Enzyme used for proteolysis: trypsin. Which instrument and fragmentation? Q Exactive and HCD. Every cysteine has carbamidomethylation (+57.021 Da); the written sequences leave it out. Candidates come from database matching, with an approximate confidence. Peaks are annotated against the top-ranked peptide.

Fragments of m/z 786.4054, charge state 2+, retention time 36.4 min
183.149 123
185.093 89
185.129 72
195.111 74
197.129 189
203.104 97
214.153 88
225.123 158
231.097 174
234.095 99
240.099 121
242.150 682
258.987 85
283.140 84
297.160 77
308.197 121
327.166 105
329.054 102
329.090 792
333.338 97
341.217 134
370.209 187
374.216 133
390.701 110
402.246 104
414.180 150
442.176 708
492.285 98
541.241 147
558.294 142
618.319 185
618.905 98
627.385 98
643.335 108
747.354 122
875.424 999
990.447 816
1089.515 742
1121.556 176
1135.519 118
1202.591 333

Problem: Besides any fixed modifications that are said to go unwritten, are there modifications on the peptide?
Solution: None.

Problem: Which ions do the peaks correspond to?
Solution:
214.153 → a2
225.123 → b2-NH3
242.150 → b2
341.217 → int. QLV
370.209 → b3
402.246 → y3
618.319 → y5
747.354 → y6
875.424 → y8
990.447 → y9
1089.515 → y10
1202.591 → y11

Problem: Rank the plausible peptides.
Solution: LQQLVDGAESEVQR
Certainty: very strong

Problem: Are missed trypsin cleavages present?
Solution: No missed sites.